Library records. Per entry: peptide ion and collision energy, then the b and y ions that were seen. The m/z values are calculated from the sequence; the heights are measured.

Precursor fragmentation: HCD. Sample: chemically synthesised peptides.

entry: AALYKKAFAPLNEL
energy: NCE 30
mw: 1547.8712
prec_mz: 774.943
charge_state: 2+
peaks:
  132.102: 20  # y1
  143.081: 210  # b2
  256.166: 700  # b3
  261.145: 70  # y2
  375.187: 260  # y3
  419.229: 180  # b4
  488.271: 60  # y4
  531.311: 40  # b10^2+
  547.324: 70  # b5
  565.832: 30  # y10^2+
  585.324: 1000  # y5
  587.853: 190  # b11^2+
  644.874: 310  # b12^2+
  647.364: 130  # y11^2+
  656.361: 280  # y6
  675.419: 120  # b6
  703.906: 130  # y12^2+
  709.396: 590  # b13^2+
  746.456: 240  # b7
  874.467: 30  # y8
  893.524: 360  # b8
  964.561: 920  # b9
  1002.562: 180  # y9
  1061.614: 50  # b10
  1130.657: 170  # y10
  1174.698: 270  # b11
  1288.741: 50  # b12
  1293.720: 160  # y11

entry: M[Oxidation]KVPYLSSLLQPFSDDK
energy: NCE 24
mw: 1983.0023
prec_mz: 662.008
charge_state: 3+
peaks:
  262.140: 40  # y2
  276.138: 30  # b2
  354.664: 110  # y6^2+
  374.707: 60  # b6^2+
  375.206: 100  # b3
  377.167: 30  # y3
  418.223: 50  # b7^2+
  418.693: 30  # y7^2+
  461.739: 100  # b8^2+
  464.199: 60  # y4
  475.235: 40  # y8^2+
  518.281: 180  # b9^2+
  531.777: 20  # y9^2+
  574.823: 190  # b10^2+
  611.267: 40  # y5
  618.809: 20  # y11^2+
  635.322: 80  # b5
  638.852: 170  # b11^2+
  708.320: 1000  # y6
  748.406: 100  # b6
  805.409: 20  # y14^2+
  835.438: 50  # b7
  836.378: 280  # y7
  922.470: 140  # b8
  949.463: 350  # y8
  1035.554: 170  # b9
  1062.547: 40  # y9
  1148.638: 60  # b10
  1236.611: 40  # y11
  1276.697: 30  # b11

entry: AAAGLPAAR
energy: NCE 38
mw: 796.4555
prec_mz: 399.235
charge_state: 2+
peaks:
  143.081: 440  # b2
  175.119: 290  # y1
  207.627: 140  # y4^2+
  214.119: 50  # b3
  246.156: 40  # y2
  271.140: 70  # b4
  317.193: 80  # y3
  414.246: 1000  # y4
  527.330: 60  # y5
  584.352: 330  # y6
  655.389: 360  # y7
  726.426: 30  # y8

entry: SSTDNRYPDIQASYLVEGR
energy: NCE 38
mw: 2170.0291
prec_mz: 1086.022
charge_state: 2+
peaks:
  175.119: 220  # y1
  232.140: 570  # y2
  361.183: 100  # y3
  460.251: 120  # y4
  573.336: 60  # y5
  661.290: 270  # b6
  674.810: 40  # b12^2+
  736.399: 50  # y6
  823.431: 160  # y7
  824.353: 110  # b7
  890.952: 1000  # y15^2+
  894.468: 160  # y8
  1022.527: 150  # y9
  1036.433: 630  # b9
  1135.611: 700  # y10
  1149.517: 60  # b10
  1250.638: 40  # y11
  1277.576: 40  # b11
  1347.690: 490  # y12
  1510.754: 130  # y13

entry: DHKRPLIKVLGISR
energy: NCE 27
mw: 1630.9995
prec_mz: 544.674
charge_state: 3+
peaks:
  175.119: 40  # y1
  253.093: 70  # b2
  375.235: 20  # y3
  386.756: 50  # y7^2+
  430.759: 70  # b7^2+
  432.257: 180  # y4
  494.806: 170  # b8^2+
  537.289: 20  # b4
  545.341: 1000  # y5
  548.366: 20  # y10^2+
  600.882: 130  # b10^2+
  626.417: 40  # y11^2+
  629.393: 10  # b11^2+
  644.409: 140  # y6
  690.464: 120  # y12^2+
  772.504: 40  # y7
  860.510: 40  # b7
  988.605: 20  # b8